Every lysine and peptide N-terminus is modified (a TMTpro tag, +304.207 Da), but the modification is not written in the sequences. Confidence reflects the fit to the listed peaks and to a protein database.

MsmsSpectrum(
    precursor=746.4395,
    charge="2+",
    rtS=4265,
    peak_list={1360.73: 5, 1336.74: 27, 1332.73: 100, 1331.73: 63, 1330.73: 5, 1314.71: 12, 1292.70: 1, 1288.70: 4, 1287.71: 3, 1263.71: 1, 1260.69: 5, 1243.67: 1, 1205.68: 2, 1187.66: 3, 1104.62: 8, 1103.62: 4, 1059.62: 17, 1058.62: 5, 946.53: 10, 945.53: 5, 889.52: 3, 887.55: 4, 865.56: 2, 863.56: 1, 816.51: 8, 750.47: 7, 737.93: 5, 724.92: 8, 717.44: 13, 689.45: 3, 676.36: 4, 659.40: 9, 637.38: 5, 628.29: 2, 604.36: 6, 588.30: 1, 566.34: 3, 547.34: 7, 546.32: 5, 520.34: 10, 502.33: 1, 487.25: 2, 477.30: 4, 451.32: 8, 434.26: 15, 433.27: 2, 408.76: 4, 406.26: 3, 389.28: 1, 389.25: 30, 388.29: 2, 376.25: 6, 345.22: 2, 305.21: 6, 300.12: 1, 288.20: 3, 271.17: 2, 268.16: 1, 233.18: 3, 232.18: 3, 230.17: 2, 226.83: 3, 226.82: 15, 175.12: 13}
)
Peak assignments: 389.25 y3, 434.26 b1, 717.44 b4, 175.12 y1, 816.51 b5, 547.34 b2, 604.36 b3, 305.21 cleaved tag, 945.53 y9, 1058.62 y10, 887.55 b6, 676.36 y6, 1103.62 b8, 288.20 y2, 406.26 a1, 689.45 a4, 271.17 y2-NH3, 487.25 y4-NH3, 588.30 y5-NH3
Match: ELGLVATDTLR (0.99)
Chemical formula: C59[13C]7H115N15[15N]2O21; Error: +1.0 ppm; Matched intensity: 26%; Cleavages seen: 9 of 10; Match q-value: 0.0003; Observed mass: 1490.864 Da

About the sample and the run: Enzyme used for proteolysis: trypsin. Data were collected on Orbitrap Fusion Lumos.